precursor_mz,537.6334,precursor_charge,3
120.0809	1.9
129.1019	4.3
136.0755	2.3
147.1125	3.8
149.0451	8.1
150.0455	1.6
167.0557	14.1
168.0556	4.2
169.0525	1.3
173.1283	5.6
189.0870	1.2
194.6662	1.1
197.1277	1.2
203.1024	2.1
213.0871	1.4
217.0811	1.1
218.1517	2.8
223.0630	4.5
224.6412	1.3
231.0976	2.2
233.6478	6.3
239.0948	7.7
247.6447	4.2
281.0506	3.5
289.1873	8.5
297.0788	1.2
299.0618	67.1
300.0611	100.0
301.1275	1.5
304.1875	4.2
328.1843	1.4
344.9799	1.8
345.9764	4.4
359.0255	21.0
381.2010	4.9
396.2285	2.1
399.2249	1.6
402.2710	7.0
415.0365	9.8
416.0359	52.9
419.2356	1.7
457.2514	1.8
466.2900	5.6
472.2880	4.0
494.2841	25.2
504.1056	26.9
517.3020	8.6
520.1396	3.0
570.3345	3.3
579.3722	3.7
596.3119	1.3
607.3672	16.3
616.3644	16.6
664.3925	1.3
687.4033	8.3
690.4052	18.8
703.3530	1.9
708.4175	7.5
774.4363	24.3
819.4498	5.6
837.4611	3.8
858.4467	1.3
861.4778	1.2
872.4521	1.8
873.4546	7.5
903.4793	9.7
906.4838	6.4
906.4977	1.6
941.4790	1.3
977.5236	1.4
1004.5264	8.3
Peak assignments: 494.28 = b4; 774.44 = y8; 690.41 = b6-H2O; 616.36 = y6; 607.37 = b5; 903.48 = y9; 517.30 = y5; 289.19 = y3; 687.40 = y7; 1004.53 = y10; 708.42 = b6; 402.27 = y4; 906.48 = b8-H2O; 466.29 = a4; 819.45 = b7-H2O; 381.20 = b3; 129.10 = y1-H2O; 247.64 = b4^2; 304.19 = b5^2; 147.11 = y1; 837.46 = b7; 579.37 = a5; 218.15 = y2; 419.24 = b7^2; 399.22 = AVDI internal; 977.52 = b9-H2O; 328.18 = VDI internal; 596.31 = b11-H2O^2
Candidate sequences:
1) RHSILTESAVDIAAK - 99%
Mods: none
Monoisotopic mass: 1609.8788 Da
Organism: Trichoplusia ni

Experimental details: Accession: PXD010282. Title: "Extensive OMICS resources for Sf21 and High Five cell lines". The study's record names Spodoptera frugiperda and Trichoplusia ni. Sample conditions: strain: High Five; material: cells; extract: tryptic peptides, high pH reversed-phase prefractionated; method: MaxQuant Andromeda peak list, HCD FTMS. The proteins had been digested by trypsin. Peaks come from MaxQuant's processed lists, in which most multiply charged fragments are given as 1+.